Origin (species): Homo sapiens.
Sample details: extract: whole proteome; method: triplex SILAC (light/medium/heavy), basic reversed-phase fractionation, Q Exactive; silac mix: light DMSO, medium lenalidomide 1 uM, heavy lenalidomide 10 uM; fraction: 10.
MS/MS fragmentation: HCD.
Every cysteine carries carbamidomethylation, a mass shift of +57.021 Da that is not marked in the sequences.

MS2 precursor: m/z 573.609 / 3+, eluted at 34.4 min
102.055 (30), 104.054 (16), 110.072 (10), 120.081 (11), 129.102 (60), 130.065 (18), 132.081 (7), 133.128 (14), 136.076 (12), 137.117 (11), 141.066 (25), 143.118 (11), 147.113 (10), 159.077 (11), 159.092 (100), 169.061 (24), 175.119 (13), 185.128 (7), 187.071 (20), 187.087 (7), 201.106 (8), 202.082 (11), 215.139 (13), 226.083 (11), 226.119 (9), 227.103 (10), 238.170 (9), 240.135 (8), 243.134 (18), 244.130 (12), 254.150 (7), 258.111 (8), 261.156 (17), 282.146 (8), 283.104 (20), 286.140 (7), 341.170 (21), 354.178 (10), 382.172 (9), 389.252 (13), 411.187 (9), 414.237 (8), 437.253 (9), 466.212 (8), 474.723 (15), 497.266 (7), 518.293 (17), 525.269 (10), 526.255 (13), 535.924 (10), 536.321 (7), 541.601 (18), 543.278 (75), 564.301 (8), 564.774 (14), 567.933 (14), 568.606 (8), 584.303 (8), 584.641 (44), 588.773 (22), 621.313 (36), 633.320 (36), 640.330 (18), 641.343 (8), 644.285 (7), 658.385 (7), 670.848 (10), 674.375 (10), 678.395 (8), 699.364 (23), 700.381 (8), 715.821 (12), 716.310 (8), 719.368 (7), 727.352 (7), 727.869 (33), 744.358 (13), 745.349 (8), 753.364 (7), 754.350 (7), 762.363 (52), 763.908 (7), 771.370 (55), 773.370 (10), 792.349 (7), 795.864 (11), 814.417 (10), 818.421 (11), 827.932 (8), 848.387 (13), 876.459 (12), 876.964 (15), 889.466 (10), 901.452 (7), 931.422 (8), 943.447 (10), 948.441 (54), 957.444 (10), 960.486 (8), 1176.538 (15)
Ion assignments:
102.06	immonium E
104.05	immonium M
129.10	y1-H2O
147.11	y1
159.09	immonium W
215.14	int. IE-CO
226.12	b2-H2O
227.10	b2-NH3
243.13	int. IE
244.13	b2
261.16	y2
286.14	int. DGI
389.25	y3
414.24	b4
466.21	y7-NH3++
474.72	y7++
518.29	y4
525.27	b5-H2O
526.26	b5-NH3
543.28	b5
567.93	prec-NH3+++
588.77	y9++
633.32	y5
640.33	b6
644.29	y10-H2O++
744.36	y6-H2O
753.36	b7-H2O
754.35	b7-NH3
762.36	y6
771.37	b7
795.86	y13++
931.42	y7-NH3
948.44	y7
957.44	b8
1176.54	y9
Interpretation: KDGIEPMWEDEKNK
P(correct): 99%
Molecular formula: C74H115N19O26S
Explained intensity: 50%
Cleavages seen: 12 of 13
From protein: Eukaryotic translation initiation factor 4E (EIF4E, P06730)
Location: 95-108
Observed mass: 1717.805 Da